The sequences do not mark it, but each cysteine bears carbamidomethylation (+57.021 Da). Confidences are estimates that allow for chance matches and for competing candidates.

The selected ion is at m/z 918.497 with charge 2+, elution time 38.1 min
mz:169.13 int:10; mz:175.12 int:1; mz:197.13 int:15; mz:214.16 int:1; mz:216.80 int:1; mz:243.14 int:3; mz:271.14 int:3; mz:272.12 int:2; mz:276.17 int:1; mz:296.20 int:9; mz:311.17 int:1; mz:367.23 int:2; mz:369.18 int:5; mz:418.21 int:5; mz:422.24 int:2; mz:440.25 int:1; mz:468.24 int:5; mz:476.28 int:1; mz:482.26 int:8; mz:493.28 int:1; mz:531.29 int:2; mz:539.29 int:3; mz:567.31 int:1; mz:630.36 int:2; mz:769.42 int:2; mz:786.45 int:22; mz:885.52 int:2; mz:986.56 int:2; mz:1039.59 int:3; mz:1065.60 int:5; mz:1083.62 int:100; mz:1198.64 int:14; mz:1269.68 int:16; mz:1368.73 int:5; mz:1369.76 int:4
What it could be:
1) GDVPVVADPTVPNVTVTR [very high]
Modifications: none | Backbone bonds with an ion: 12 of 17 | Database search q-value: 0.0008 | Taxon: Mus musculus | Neutral mass: 1834.979 Da | Peptide ends: one end was not made by the enzyme
Fragment matches:
mz,ion
169.13,internal-VP-28
175.12,y1
197.13,internal-VP
272.12,b3
276.17,y2
296.20,internal-VPV
311.17,internal-VPN
367.23,internal-PVVA
369.18,b4
440.25,a5
468.24,b5
476.28,y4
482.26,internal-PVVAD
567.31,b6
769.42,y7-17
786.45,y7
885.52,y8
986.56,y9
1065.60,y10-18
1083.62,y10
1198.64,y11
1269.68,y12

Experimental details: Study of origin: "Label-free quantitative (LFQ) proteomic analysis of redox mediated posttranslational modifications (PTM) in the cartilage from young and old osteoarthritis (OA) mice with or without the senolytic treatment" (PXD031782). Species: Mus musculus. Conditions of this sample: strain: C57BL/6; material: knee joint cartilage; health: osteoarthritis (anterior cruciate ligament transection). Enzymatic digestion was performed using trypsin. The instrument was Q Exactive HF.